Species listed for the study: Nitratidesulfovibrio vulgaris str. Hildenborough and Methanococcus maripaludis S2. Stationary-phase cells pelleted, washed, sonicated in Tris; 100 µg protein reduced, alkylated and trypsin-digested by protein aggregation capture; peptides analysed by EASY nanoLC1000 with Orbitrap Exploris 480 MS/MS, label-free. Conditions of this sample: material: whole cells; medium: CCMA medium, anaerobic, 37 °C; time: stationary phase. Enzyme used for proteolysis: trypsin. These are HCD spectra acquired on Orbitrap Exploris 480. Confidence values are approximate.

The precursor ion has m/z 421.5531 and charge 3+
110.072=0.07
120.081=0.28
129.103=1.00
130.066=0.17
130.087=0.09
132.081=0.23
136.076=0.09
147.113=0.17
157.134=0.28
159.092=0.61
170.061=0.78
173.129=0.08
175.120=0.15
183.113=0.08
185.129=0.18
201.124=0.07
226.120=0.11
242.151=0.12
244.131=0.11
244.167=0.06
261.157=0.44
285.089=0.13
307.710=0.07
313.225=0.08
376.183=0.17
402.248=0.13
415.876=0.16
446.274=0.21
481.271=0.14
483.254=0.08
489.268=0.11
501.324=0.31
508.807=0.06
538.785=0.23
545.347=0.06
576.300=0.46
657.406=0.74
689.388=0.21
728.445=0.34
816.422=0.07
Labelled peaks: {"y1-H2O": 129.10, "Imm-W": 159.09, "y5": 576.30, "y2": 261.16, "y10^2+": 538.79, "y6": 689.39, "y3": 376.18, "y1": 147.11, "precursor-NH3^3+": 415.88, "y9^2+": 481.27, "y2-NH3": 244.13, "y4": 489.27, "y1-NH3": 130.09}
Best hit: WDGSKLSIDNK [99%]
Modifications: none; Molecular formula: C55H87N15O19; Precursor mass error: +5.7 ppm; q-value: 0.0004; Protein match: Sulfite reductase, dissimilatory-type subunit alpha (dsvA, P45574); Protein positions: 291-301; Species: Nitratidesulfovibrio vulgaris; Precursor neutral mass: 1261.637 Da